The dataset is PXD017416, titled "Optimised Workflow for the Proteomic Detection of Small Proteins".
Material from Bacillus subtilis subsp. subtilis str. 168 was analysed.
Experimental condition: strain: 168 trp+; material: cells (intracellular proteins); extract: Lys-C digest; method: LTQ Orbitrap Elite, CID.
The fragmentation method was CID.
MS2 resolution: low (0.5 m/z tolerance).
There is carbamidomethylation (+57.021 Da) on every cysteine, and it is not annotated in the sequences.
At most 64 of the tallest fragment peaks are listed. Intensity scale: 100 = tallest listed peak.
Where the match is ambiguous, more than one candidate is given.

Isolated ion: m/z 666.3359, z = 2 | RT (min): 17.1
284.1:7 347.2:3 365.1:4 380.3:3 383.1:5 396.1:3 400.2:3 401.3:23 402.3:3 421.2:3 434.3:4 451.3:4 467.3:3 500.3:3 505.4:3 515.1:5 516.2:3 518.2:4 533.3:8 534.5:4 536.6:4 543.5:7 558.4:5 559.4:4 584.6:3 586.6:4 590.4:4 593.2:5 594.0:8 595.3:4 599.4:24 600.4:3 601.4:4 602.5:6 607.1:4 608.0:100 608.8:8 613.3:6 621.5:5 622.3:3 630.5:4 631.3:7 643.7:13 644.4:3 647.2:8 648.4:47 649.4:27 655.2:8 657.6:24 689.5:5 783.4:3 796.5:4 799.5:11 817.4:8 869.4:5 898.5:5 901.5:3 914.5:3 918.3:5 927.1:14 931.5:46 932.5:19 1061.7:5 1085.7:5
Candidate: AAQYVRQNPGEV
Estimated confidence: high
Modified residues: none
Elemental formula: C57H90N18O19
Monoisotopic mass: 1330.6630 Da
Precursor error: -4.3 ppm
Backbone bonds with an ion: 8 of 11
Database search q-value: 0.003
Source protein: Alkyl hydroperoxide reductase C (ahpC, P80239)
Location: 154-165
Organism: Bacillus subtilis
Order not fixed by the main ion series: A1-Q3, P9-G10
Ions assigned:
284.1 7 ?
347.2 3 ?
365.1 4 ?
380.3 3 ?
383.1 5 ?
396.1 3 ?
400.2 3 ?
401.3 23 y4
402.3 3 y4 isotope
421.2 3 ?
434.3 4 b4
451.3 4 ?
467.3 3 ?
500.3 3 ?
505.4 3 a5
515.1 5 ?
516.2 3 ?
518.2 4 ?
533.3 8 b5
534.5 4 ?
536.6 4 ?
543.5 7 ?
558.4 5 ?
559.4 4 ?
584.6 3 ?
586.6 4 ?
590.4 4 ?
593.2 5 ?
594.0 8 ?
595.3 4 ?
599.4 24 ?
600.4 3 ?
601.4 4 ?
602.5 6 ?
607.1 4 ?
608.0 100 b11 2+
608.8 8 ?
613.3 6 ?
621.5 5 ?
622.3 3 ?
630.5 4 ?
631.3 7 ?
643.7 13 ?
644.4 3 ?
647.2 8 ?
648.4 47 ?
649.4 27 ?
655.2 8 ?
657.6 24 prec-H2O 2+
689.5 5 b6
783.4 3 ?
796.5 4 ?
799.5 11 y7
817.4 8 b7
869.4 5 ?
898.5 5 y8
901.5 3 ?
914.5 3 b8-NH3
918.3 5 ?
927.1 14 ?
931.5 46 b8
932.5 19 b8 isotope
1061.7 5 y9
1085.7 5 b10